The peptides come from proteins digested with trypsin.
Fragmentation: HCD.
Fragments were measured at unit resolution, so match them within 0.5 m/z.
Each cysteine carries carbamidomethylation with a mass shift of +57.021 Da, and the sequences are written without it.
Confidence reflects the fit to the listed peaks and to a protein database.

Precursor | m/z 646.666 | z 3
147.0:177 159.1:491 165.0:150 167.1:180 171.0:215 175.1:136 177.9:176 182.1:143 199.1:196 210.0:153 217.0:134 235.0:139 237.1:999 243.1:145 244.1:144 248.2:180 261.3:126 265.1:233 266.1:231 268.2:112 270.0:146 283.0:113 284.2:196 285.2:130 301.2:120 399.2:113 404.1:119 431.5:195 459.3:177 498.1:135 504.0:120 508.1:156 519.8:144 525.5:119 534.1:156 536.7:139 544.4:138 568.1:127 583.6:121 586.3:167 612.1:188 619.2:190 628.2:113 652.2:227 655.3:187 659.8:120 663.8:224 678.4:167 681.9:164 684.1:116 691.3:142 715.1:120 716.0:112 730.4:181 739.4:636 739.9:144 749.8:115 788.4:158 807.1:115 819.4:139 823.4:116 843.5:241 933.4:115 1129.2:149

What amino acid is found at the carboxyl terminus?
Lysine [K].

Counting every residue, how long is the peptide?
It has 16 residues.

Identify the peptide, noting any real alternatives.
1. TYVPPPFSDDKFIFHK (99%)

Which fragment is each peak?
{"147.0": "y1", "237.1": "a2", "265.1": "b2", "284.2": "y2", "525.5": "y8^2+", "544.4": "y4", "655.3": "b6", "691.3": "y5 or y11^2+", "739.4": "y12^2+", "788.4": "y13^2+"}

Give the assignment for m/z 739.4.
m/z: 739.4 | Ion: y12^2+ | Description: the last 12 residues (PPFSDDKFIFHK), charge 2+